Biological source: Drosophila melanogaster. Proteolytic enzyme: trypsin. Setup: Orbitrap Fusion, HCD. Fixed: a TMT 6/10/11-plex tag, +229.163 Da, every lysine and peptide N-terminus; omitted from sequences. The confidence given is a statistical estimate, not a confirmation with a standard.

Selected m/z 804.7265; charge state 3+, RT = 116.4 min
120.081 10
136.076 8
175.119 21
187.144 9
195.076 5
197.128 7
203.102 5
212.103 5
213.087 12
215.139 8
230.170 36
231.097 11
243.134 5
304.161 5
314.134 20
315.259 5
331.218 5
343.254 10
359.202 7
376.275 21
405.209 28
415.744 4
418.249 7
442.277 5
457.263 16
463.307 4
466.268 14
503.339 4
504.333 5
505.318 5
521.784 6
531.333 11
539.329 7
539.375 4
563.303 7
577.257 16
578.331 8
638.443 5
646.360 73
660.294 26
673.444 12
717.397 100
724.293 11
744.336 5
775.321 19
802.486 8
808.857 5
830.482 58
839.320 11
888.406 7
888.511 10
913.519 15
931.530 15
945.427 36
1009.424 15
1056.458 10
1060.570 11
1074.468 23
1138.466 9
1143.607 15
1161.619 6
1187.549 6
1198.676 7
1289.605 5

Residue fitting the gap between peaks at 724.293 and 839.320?
Gap 115.027: aspartate (D), residue mass 115.027.

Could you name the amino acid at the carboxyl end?
It is arginine (R).

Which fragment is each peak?
717.397 [b(5)], 646.360 [b(4)], 830.482 [b(6)], 230.170 [whole tag], 945.427 [y(9)-CH4SO], 405.209 [y(3)], 660.294 [y(6)-CH4SO], 1074.468 [y(10)-CH4SO], 175.119 [y(1)], 775.321 [y(7)-CH4SO], 577.257 [y(5)], 931.530 [b(7)], 1143.607 [b(9)-H2O], 913.519 [b(7)-H2O], 1009.424 [y(9)], 213.087 [internal TE-H2O], 231.097 [internal TE], 839.320 [y(7)], 531.333 [b(3)], 724.293 [y(6)], 1060.570 [b(8)], 1138.466 [y(10)], 187.144 [internal LT-CO], 215.139 [internal LT], 802.486 [a(6)], 197.128 [internal LT-H2O], 418.249 [b(2)], 888.406 [y(8)-CH4SO], 1161.619 [b(9)], 1187.549 [y(11)-CH4SO], 203.102 [internal TE-CO], 243.134 [internal LE], 304.161 [y(2)], 331.218 [b(1)], 503.339 [a(3)]

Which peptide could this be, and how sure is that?
TSIDALTETLEGLDM(+15.99)GDTER
ID confidence: 99%

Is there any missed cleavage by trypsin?
None present.

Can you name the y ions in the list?
y1, y2, y3, y5, y6, y7, y9 and y10.